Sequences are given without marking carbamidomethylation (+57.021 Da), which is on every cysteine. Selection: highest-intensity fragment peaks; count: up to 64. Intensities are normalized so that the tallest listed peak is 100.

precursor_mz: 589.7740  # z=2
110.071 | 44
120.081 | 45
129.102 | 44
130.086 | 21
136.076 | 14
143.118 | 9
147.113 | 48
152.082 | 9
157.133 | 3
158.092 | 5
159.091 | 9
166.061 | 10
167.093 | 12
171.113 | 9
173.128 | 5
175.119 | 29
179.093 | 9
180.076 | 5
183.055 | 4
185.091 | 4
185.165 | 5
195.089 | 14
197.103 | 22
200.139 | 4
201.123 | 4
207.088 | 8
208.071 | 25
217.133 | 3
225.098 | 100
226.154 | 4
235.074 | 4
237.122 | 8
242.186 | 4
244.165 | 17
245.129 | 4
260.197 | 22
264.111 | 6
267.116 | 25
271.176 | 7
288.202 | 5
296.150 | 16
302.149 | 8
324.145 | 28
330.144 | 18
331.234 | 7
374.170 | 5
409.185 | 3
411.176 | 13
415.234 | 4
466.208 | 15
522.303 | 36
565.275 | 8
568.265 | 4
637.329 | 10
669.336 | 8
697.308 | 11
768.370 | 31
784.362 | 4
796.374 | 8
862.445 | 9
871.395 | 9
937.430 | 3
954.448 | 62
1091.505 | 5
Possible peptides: {"SHWMDSFIR": "99%"}
Monoisotopic mass: 1177.5339 Da
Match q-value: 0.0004
Precursor neutral mass: 1177.533 Da
Ions assigned:
110.071 | 44 imm. H
120.081 | 45 imm. F
129.102 | 44 unknown
130.086 | 21 unknown
136.076 | 14 unknown
143.118 | 9 unknown
147.113 | 48 unknown
152.082 | 9 unknown
157.133 | 3 unknown
158.092 | 5 y1-NH3
159.091 | 9 imm. W
166.061 | 10 unknown
167.093 | 12 unknown
171.113 | 9 unknown
173.128 | 5 unknown
175.119 | 29 y1
179.093 | 9 unknown
180.076 | 5 unknown
183.055 | 4 unknown
185.091 | 4 unknown
185.165 | 5 unknown
195.089 | 14 unknown
197.103 | 22 a2
200.139 | 4 unknown
201.123 | 4 unknown
207.088 | 8 b2-H2O
208.071 | 25 unknown
217.133 | 3 unknown
225.098 | 100 b2
226.154 | 4 unknown
235.074 | 4 unknown
237.122 | 8 unknown
242.186 | 4 unknown
244.165 | 17 unknown
245.129 | 4 unknown
260.197 | 22 unknown
264.111 | 6 unknown
267.116 | 25 unknown
271.176 | 7 y2-NH3
288.202 | 5 y2
296.150 | 16 int(HW-CO)
302.149 | 8 unknown
324.145 | 28 int(HW)
330.144 | 18 unknown
331.234 | 7 unknown
374.170 | 5 unknown
409.185 | 3 unknown
411.176 | 13 b3
415.234 | 4 unknown
466.208 | 15 unknown
522.303 | 36 y4
565.275 | 8 unknown
568.265 | 4 unknown
637.329 | 10 y5
669.336 | 8 unknown
697.308 | 11 unknown
768.370 | 31 y6
784.362 | 4 unknown
796.374 | 8 unknown
862.445 | 9 unknown
871.395 | 9 unknown
937.430 | 3 y7-NH3
954.448 | 62 y7
1091.505 | 5 y8

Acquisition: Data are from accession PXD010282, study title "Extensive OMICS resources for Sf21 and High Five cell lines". The study's record names Spodoptera frugiperda and Trichoplusia ni. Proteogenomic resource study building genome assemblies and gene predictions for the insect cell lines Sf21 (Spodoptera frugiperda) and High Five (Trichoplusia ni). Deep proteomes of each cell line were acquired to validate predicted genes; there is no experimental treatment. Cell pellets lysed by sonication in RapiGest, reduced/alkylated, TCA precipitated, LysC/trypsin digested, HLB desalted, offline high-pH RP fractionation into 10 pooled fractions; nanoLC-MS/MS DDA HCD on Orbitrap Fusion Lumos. Conditions of this sample: strain: Sf21; material: cells; extract: tryptic peptides, high pH reversed-phase prefractionated; method: MaxQuant Andromeda peak list, HCD FTMS. Enzymatic digestion was performed using trypsin. Fragment peaks have been charge-reduced to 1+ wherever their charge could be determined.